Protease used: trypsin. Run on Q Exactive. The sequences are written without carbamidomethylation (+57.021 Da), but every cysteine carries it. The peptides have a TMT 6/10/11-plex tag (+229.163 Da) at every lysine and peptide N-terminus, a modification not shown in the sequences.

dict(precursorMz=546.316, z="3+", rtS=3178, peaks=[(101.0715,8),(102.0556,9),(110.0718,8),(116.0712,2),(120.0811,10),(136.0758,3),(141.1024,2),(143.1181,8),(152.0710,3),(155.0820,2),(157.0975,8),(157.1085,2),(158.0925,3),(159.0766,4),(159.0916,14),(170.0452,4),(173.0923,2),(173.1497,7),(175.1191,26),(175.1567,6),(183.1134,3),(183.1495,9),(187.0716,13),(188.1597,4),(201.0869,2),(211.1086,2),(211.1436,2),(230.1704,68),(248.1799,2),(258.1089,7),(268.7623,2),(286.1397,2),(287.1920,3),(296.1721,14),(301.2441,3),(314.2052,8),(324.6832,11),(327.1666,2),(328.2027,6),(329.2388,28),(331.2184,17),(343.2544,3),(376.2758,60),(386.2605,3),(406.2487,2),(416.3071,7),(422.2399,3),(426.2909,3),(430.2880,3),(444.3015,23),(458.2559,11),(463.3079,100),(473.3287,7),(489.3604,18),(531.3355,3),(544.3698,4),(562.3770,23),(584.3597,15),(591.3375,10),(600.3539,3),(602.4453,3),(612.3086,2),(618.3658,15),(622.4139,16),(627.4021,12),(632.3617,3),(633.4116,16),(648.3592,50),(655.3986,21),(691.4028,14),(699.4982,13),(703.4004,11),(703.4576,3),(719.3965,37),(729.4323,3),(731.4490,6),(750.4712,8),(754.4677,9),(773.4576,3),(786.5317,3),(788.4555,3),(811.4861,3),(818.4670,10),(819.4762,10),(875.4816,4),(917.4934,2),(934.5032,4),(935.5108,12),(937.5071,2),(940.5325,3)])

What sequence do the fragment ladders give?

The neutral mass calculated from the precursor m/z 546.316 and charge 3+ is 1635.926 Da.

y series, C-terminal residue first, counted from water plus a proton (19.018):
y1 376.2758: +357.2580 = K(+229.16)
y2 463.3079: +87.0321 = S
y3 562.3770: +99.0691 = V
y4 633.4116: +71.0346 = A
y 819.4762: +186.0646 = a gap (could be W, or A + D, or E + G, in either order)
Intact peptide (MH+) less the final y ion: 817.46 = unidentified residues

b fragments, read from the N-terminus, starting with one proton (1.007):
b1 331.2184: +330.2111 = T with the terminal +229.16
b2 444.3015: +113.0831 = L/I
b3 591.3375: +147.0360 = M(+15.99)
b4 648.3592: +57.0217 = G
b5 719.3965: +71.0373 = A
b6 818.4670: +99.0705 = V
b7 875.4816: +57.0146 = G

From b 875.4816, y 633.4116 and the neutral mass: 129.05 = E

The matched peptide reads TIM[Oxidation]GAVGEAVSK and has a calculated mass of 1635.927 Da. The masses do not tell L from I, so that choice is not read from the ladders.

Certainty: confident
Interpreted peaks:
102.0556,immonium E
230.1704,intact tag
258.1089,internal-GEA
286.1397,internal-VGE
331.2184,b1
376.2758,y1
416.3071,a2
426.2909,b2-H2O
444.3015,b2
463.3079,y2
544.3698,y3-H2O
562.3770,y3
584.3597,b4-CH4SO
591.3375,b3
633.4116,y4
648.3592,b4
655.3986,b5-CH4SO
691.4028,a5
719.3965,b5
754.4677,b6-CH4SO
811.4861,b7-CH4SO
818.4670,b6
819.4762,y6
875.4816,b7
940.5325,b8-CH4SO